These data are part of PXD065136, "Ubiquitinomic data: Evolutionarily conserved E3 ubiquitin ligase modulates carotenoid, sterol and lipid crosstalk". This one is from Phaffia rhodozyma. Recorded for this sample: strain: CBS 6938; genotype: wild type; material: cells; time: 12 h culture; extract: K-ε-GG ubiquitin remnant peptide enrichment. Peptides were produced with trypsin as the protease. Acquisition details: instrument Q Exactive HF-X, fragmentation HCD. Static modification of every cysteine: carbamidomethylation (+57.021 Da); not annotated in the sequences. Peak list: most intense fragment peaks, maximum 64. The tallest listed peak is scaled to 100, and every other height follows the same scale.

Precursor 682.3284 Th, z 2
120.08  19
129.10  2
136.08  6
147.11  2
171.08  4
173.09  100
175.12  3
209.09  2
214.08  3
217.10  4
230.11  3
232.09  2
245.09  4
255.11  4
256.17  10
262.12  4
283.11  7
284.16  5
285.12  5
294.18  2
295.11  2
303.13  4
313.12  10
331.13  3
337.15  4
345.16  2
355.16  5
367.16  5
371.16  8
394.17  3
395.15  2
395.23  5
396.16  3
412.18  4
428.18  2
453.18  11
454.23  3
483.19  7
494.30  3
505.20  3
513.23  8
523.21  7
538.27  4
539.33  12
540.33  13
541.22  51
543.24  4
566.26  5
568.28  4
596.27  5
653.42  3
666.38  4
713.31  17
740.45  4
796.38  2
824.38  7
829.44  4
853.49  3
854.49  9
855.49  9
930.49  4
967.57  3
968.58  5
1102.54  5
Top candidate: FNGDTYTAVTFK, probability 90%
Modified residues: none
Calculated mass: 1362.6456 Da
Error: -2.4 ppm
Explained intensity: 14%
Bonds covered: 8 of 11
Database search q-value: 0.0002
Protein's organism: Phaffia rhodozyma
Measured neutral mass: 1362.642 Da
Stretches of unproven order: F1-N2, G3-D4, T7-A8
Identified fragments: y1 147.11, y2 294.18, y3 395.23, y4 494.30, y6 666.38, y7 829.44, y8 930.49, y10 1102.54, b2 262.12, y1-H2O 129.10, b2-NH3 245.09, immonium F 120.08, immonium Y 136.08
Another precursor seems to contribute: SSGYINSLPPAVR, 2+, precursor 680.86. Ions: y1 175.12, b3 232.09, b4 395.15, y5 539.33, y8 853.49